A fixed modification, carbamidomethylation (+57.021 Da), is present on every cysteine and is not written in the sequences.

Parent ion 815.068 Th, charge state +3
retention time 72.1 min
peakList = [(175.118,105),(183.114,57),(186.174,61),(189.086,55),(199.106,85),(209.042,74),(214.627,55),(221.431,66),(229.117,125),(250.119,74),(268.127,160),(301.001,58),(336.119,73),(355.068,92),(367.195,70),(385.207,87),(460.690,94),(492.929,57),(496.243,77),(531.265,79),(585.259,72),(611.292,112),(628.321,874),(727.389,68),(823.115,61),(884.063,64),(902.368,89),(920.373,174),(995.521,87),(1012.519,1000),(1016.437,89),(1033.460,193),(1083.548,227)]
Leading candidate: QAQEQGYDLVEVAPTSVPPVCR [0.90]
Chemical formula: C105H167N29O36S
Protein's organism: Nitrospira moscoviensis
Fragment assignments:
- y1, 175.118
- internal TS, 189.086
- internal PT, 199.106
- internal DL, 229.117
- internal GYD, 336.119
- internal PTSV, 385.207
- y4, 531.265
- b5, 585.259
- y5-NH3, 611.292
- y5, 628.321
- y6, 727.389
- b8, 920.373
- y9, 1012.519
- b9, 1033.460
- y10, 1083.548

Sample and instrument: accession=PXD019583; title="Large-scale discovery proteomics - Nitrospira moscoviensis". Taxon: Nitrospira moscoviensis. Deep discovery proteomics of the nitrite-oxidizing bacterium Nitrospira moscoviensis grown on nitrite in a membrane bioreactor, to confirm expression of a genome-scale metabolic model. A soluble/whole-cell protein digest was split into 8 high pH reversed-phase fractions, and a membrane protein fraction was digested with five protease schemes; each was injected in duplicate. The sample: run type: fraction series; strain: M-1; genome: NZ_CP011801.1; material: cells; medium: NOB mineral salts medium with nitrite; setting: membrane bioreactor, steady state; extract: soluble protein fraction, high pH reversed-phase fractionated; fraction: high pH fraction 3. enzyme=trypsin. The spectra were recorded on Q Exactive.